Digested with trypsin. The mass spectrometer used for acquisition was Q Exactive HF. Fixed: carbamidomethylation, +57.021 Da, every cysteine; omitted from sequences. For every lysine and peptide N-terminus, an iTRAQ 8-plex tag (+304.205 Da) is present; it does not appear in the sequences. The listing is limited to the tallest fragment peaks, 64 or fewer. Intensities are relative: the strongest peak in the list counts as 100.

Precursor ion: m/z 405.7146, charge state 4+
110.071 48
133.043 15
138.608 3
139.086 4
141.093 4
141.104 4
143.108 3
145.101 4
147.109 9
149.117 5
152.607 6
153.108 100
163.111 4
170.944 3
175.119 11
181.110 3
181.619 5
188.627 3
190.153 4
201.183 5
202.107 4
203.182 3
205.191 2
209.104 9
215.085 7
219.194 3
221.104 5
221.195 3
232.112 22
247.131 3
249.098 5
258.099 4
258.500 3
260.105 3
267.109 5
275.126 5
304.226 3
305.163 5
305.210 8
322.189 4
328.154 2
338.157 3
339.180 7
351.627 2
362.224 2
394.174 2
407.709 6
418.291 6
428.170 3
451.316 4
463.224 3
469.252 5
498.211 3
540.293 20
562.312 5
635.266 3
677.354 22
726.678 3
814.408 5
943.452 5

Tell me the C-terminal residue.
Arginine, symbol R.

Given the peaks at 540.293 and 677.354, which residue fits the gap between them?
With a residue mass of 137.059, histidine (H) matches the gap of 137.061.

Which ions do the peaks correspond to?
175.119 is y1, 322.189 is y2, 469.252 is y3, 540.293 is y4, 677.354 is y5, 339.180 is y5^2+, 814.408 is y6, 407.709 is y6^2+, 943.452 is y7, 418.291 is b1, 305.163 is y2-NH3, 463.224 is y7-H2O^2+, 110.071 is imm. H, 133.043 is imm. C(cam)

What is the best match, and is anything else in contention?
ICVEHHAFFR 99%

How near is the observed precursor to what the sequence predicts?
Against the calculated m/z of 405.7159, the error is -3.2 ppm.

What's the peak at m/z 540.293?
Ion y4 is the peak at m/z 540.293: the last 4 residues (AFFR), charge 1+.